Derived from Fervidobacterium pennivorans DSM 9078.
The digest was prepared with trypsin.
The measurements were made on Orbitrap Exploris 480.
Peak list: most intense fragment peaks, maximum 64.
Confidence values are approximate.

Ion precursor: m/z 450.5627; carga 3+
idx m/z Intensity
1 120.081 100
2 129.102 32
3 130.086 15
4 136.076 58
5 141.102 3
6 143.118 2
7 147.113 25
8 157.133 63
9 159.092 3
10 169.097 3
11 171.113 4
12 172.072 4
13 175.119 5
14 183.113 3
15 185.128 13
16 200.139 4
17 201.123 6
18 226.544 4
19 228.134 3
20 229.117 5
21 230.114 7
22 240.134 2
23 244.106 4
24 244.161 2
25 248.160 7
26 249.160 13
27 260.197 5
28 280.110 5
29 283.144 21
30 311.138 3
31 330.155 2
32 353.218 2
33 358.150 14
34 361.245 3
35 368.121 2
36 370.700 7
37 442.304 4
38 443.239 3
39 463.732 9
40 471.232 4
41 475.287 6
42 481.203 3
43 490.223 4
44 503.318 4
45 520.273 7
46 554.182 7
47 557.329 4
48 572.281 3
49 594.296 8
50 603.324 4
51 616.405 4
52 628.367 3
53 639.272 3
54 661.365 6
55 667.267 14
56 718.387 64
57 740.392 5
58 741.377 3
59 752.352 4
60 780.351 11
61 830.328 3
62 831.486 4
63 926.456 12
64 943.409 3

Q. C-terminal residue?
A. Lysine, written K.

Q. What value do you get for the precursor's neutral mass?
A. The expression (m/z − 1.00728) × 3 evaluates to 1348.666 Da.

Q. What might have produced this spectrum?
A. {"FYIGEHDDIIK": "99%"}

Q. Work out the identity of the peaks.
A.
y1	147.113
y2	260.197
y6	740.392
y6(2+)	370.700
y8	926.456
y8(2+)	463.732
y9(2+)	520.273
b2	311.138
y1-H2O	129.102
y1-NH3	130.086
a2	283.144
IG-CO internal	143.118
IG internal	171.113
DI-CO internal	201.123
DI internal	229.117
HDD internal	368.121
HDDI internal	481.203
imm. F	120.081
imm. Y	136.076

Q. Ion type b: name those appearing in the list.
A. b2.